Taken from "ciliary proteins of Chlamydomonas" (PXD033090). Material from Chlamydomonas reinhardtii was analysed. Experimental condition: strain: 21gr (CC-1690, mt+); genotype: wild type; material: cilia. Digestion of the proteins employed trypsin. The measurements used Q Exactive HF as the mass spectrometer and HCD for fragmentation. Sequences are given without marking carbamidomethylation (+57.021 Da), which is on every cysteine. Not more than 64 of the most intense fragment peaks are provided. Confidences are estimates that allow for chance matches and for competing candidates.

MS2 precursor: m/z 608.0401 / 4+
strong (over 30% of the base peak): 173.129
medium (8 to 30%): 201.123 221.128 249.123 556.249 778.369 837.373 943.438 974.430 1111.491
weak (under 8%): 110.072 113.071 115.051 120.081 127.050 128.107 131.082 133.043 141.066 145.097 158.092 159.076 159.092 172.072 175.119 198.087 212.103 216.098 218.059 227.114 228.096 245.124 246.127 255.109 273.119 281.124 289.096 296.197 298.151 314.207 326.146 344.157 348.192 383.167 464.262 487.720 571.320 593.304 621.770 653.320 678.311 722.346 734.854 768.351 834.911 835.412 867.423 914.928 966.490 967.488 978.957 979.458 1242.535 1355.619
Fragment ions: 175.119 = y1+, 464.262 = y4+, 593.304 = y5+, 722.346 = y6+, 837.373 = y7+, 974.430 = y8+, 487.720 = y8++, 1111.491 = y9+, 556.249 = y9++, 1242.535 = y10+, 621.770 = y10++, 1355.619 = y11+, 678.311 = y11++, 734.854 = y12++, 778.369 = y13++, 834.911 = y14++, 914.928 = y15++, 943.438 = y16++, 978.957 = y17++, 201.123 = b2+, 158.092 = y1-NH3+, 173.129 = a2+, 115.051 = int. GG, 131.082 = int. GT-CO, 141.066 = int. GT-H2O, 159.076 = int. GT, 172.072 = int. GGG, 198.087 = int. GGT-H2O, 216.098 = int. GGT, 218.059 = int. GC, 273.119 = int. GGGT, 289.096 = int. AGC, 296.197 = int. LSI-H2O, 314.207 = int. LSI, 110.072 = imm. H, 120.081 = imm. F, 133.043 = imm. C(cam), 835.412 = y14++ 13C, 979.458 = y17++ 13C
Peptide call: SLGGGTAGCLSILMHHDEEFAAR, 0.99
Modifications: only the fixed ones; Elemental formula: C102H161N31O34S2; Theoretical neutral mass: 2428.1264 Da; Mass error: +2.0 ppm; Intensity explained: 76%; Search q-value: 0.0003; From protein: Fungal lipase-type domain-containing protein (CHLRE_09g390615v5, A0A2K3DE56); Location: 260-282; Protein's organism: Chlamydomonas reinhardtii; Order not fixed by the main ion series: S1-L2, G3-T6, F20-A22